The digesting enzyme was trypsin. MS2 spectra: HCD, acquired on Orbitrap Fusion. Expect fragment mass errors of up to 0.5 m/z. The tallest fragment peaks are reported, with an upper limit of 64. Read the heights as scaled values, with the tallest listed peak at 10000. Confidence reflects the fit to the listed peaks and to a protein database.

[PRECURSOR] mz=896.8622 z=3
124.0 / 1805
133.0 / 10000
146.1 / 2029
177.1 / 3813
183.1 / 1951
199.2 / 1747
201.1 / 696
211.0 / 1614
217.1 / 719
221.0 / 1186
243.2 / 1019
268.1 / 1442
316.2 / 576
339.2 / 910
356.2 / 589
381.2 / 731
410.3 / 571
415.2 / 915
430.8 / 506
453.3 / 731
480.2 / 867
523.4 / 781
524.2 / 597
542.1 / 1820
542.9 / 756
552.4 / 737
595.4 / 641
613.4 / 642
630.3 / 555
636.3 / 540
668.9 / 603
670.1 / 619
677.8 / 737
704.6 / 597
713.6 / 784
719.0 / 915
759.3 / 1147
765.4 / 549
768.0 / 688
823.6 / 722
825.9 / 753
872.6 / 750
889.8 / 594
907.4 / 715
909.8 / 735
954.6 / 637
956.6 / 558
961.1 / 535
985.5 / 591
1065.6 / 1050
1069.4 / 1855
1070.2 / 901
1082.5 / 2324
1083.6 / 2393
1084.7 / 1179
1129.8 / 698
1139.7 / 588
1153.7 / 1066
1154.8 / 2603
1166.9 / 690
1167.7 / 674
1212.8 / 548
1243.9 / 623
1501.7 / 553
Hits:
* GLPLGLVTNKPTPFVAPLLEALDIAK via the M+1 peak | 45%
* GLPLGLVTN(+0.98)KPTPFVAPLLEALDIAK | 30%
* something unlisted | 25%
The 1 Da shift has two readings: isotope or deamidation.
Observed mass: 2687.565 Da (M+1 peak)
Ion assignments (top candidate): {"630.3": "y6", "759.3": "y7", "872.6": "y8", "985.5": "y9", "1082.5": "y10", "1153.7": "y11", "1069.4": "y20^2", "268.1": "b3", "381.2": "b4", "768.0": "b15^2", "201.1": "y2-17", "542.1": "y10^2 or y5-17"}